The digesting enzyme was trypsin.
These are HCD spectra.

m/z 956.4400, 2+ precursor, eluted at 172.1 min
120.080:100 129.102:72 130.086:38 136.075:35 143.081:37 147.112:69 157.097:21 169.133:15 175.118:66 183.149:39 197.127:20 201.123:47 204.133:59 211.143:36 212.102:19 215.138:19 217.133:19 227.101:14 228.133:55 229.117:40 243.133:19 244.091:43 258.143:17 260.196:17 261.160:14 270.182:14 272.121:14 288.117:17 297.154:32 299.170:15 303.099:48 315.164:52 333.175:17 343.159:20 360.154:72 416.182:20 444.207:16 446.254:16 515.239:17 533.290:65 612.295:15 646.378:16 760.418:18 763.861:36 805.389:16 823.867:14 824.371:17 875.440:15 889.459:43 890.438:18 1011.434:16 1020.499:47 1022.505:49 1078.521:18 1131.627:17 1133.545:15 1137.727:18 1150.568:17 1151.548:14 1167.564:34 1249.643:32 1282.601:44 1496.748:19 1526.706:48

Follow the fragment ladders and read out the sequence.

The neutral mass is 1910.865 Da for the 2+ precursor at m/z 956.4400.

y fragments, read from the C-terminus, starting with one water and one proton (19.018):
y1 147.112: +128.094 = K
y2 204.133: +57.021 = G
y3 333.175: +129.042 = E
y4 446.254: +113.079 = L/I
y5 533.290: +87.036 = S
y6 646.378: +113.088 = L/I
y7 760.418: +114.040 = N
y8 889.459: +129.041 = E
y9 1020.499: +131.040 = M
y10 1167.564: +147.065 = F
y11 1282.601: +115.037 = D
y13 1526.706: +244.105 = perhaps F + P, or L/I + M, or M(+15.99) + P (order unknown)
Remainder from the last y ion to MH+: 385.17 = residues left unassigned

b fragments, read from the N-terminus, starting with one proton (1.007):
b ion 143.081: +142.074 = a mass that would fit A + A
b ion 272.121: +129.040 = E

From b 272.121, y 1526.706 and the neutral mass: 114.05 = N

Combined: [gap 142.074]EN[gap 244.105]DFMENLSLEGK. These steps give only the mass of each gap. Any L could be I.

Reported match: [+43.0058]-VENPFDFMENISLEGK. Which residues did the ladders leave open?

142.074 = [+43.0058]-V (calculated 142.074)
244.105 = PF (calculated 244.121)
Its calculated mass is 1910.872 Da, and the precursor gives 1910.865.

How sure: confident
Ions assigned: 147.112 -> y1; 204.133 -> y2; 333.175 -> y3; 446.254 -> y4; 533.290 -> y5; 646.378 -> y6; 760.418 -> y7; 889.459 -> y8; 1020.499 -> y9; 1167.564 -> y10; 1282.601 -> y11; 1526.706 -> y13; 763.861 -> y13++; 143.081 -> b1; 272.121 -> b2; 129.102 -> y1-H2O; 130.086 -> y1-NH3; 315.164 -> y3-H2O; 360.154 -> internal PFD; 444.207 -> internal ENIS; 120.080 -> imm F